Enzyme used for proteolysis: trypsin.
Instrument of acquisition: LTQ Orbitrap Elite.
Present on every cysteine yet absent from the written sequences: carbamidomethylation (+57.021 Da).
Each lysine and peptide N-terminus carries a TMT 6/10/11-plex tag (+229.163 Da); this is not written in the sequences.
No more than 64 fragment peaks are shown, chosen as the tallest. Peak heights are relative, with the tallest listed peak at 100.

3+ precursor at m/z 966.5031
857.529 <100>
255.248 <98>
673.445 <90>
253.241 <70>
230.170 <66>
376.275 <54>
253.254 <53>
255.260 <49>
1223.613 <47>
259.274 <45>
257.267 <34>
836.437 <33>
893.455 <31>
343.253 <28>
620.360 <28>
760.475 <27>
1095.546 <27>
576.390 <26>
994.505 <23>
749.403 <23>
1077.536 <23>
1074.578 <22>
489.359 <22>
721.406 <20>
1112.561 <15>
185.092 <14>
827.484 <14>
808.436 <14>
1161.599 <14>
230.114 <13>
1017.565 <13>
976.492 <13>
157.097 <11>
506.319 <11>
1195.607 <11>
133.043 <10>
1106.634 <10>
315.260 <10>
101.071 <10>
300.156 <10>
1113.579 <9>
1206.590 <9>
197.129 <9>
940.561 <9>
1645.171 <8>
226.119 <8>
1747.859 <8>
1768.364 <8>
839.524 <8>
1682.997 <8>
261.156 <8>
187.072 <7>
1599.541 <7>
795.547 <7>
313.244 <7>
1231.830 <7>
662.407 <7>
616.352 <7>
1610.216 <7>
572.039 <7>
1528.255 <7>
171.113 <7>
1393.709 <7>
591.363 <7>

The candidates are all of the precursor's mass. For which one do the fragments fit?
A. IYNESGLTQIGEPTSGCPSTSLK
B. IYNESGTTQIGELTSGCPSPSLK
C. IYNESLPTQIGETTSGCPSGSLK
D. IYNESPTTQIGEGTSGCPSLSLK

Option B: IYNESGTTQIGELTSGCPSPSLK. A count of matched b and y ions gives 9 for A, 19 for B, 8 for C and 8 for D.

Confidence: 0.99
Peak annotations: y1 at 376.275, y2 at 489.359, y3 at 576.390, y4 at 673.445, y5 at 760.475, y6 at 857.529, y7 at 1017.565, y8 at 1074.578, y9 at 1161.599, b1 at 343.253, b2 at 506.319, b3 at 620.360, b4 at 749.403, b5 at 836.437, b6 at 893.455, b7 at 994.505, b8 at 1095.546, b9 at 1223.613, b11 at 1393.709, y6-H2O at 839.524, b7-H2O at 976.492, b8-H2O at 1077.536, b9-NH3 at 1206.590, a1 at 315.260, a4 at 721.406, a5 at 808.436, a9 at 1195.607, PS-CO internal at 157.097, IG internal at 171.113, PS internal at 185.092, GE internal at 187.072, TQ internal at 230.114, IGE internal at 300.156, immonium Q at 101.071, immonium C(cam) at 133.043, tag ion at 230.170